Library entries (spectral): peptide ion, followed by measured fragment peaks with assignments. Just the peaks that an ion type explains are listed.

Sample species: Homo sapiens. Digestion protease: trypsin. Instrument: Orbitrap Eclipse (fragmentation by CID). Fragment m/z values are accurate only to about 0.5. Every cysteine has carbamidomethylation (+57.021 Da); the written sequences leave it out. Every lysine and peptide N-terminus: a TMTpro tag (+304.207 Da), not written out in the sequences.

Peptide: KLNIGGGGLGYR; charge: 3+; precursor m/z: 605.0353
1076.6/3206 [y11] | 963.5/4479 [y10] | 849.5/4082 [y9]
820.0/5824 [b11(2+)] | 738.5/8888 [b10(2+)] | 736.4/10000 [y8]
709.9/4253 [b9(2+)] | 679.3/3256 [y7] | 653.6/2527 [b8(2+)]
625.0/1698 [b7(2+)] | 596.2/5696 [b6(2+)] | 568.0/5762 [b5(2+)]
548.3/1402 [y5-NH3] | 508.4/1724 [y4]
P(correct): 99%

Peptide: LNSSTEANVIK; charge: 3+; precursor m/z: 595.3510
1121.5/186 [b8] | 1007.5/484 [b7] | 936.6/514 [b6]
807.4/435 [b5] | 777.6/206 [y4] | 706.4/188 [b4]
667.5/4163 [b10(2+)] | 663.5/271 [y3] | 610.9/9990 [b9(2+)]
565.4/978 [y2 13C] | 564.5/10000 [y2] | 561.3/1202 [b8(2+)]
532.3/262 [b2] | 504.3/2148 [b7(2+) or a2] | 468.8/739 [b6(2+)]
459.8/1575 [b6-H2O(2+)] | 452.2/447 [y1 13C] | 451.3/5151 [y1]
418.4/204 [b1]
P(correct): 99%

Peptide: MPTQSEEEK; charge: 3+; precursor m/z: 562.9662
978.6/1937 [b6] | 849.4/1466 [b5] | 763.5/1570 [b4 13C]
762.5/3599 [b4] | 709.4/3457 [y3] | 634.4/908 [b3]
626.5/454 [y8(2+)] | 618.8/2957 [b8(2+)] | 609.9/2052 [b8-H2O(2+)]
580.4/7095 [y2] | 554.2/1333 [b7(2+)] | 545.2/3159 [b7-H2O(2+)]
527.2/679 [y6(2+)] | 489.8/2279 [b6(2+)] | 480.8/6748 [b6-H2O(2+)]
463.3/1792 [y5(2+)] | 454.4/836 [y5-H2O(2+)] | 451.4/10000 [y1]
436.3/5347 [b1] | 425.2/897 [b5(2+)] | 419.7/880 [y4(2+)]
416.2/1481 [b5-H2O(2+)] | 381.8/658 [b4(2+)] | 372.7/911 [b4-H2O(2+)]
355.2/489 [y3(2+)]
P(correct): 99%

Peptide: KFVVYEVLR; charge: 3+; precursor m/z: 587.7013
1024.6/1496 [y8] | 877.7/1025 [y7] | 794.1/4218 [b8(2+)]
778.6/1678 [y6] | 737.5/7032 [b1 or b7(2+)] | 688.0/10000 [b6(2+)]
679.5/1075 [y5] | 623.3/1034 [b5(2+)] | 542.0/3585 [b4(2+)]
492.3/5250 [b3(2+)] | 442.9/1726 [b2(2+)] | 387.4/3873 [y3]
P(correct): 99%

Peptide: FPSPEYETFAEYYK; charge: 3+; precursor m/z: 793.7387
1473.7/269 [b10] | 1402.7/746 [b9] | 1255.7/962 [b8]
1237.6/621 [b8-H2O] | 1155.6/346 [b7 13C] | 1154.6/964 [b7]
1025.6/707 [b6] | 978.6/397 [y5 13C] | 977.6/1421 [y5]
907.6/389 [y4 13C] | 906.6/2240 [y4] | 888.5/257 [y4-H2O]
883.6/6973 [b12(2+)] | 862.5/1094 [b5] | 802.0/3489 [b11(2+)]
778.4/606 [y3 13C] | 777.5/3457 [y3] | 737.5/6738 [b10(2+)]
702.0/2280 [b9(2+)] | 693.0/9648 [b9-H2O(2+)] | 637.4/397 [b3 13C]
636.4/995 [b3] | 628.4/1909 [b8(2+)] | 619.5/3542 [b8-H2O(2+)]
615.3/1444 [y2 13C] | 614.4/10000 [y2] | 613.4/799 [y7(2+)]
577.8/597 [b7(2+)] | 451.4/4724 [y1]
P(correct): 99%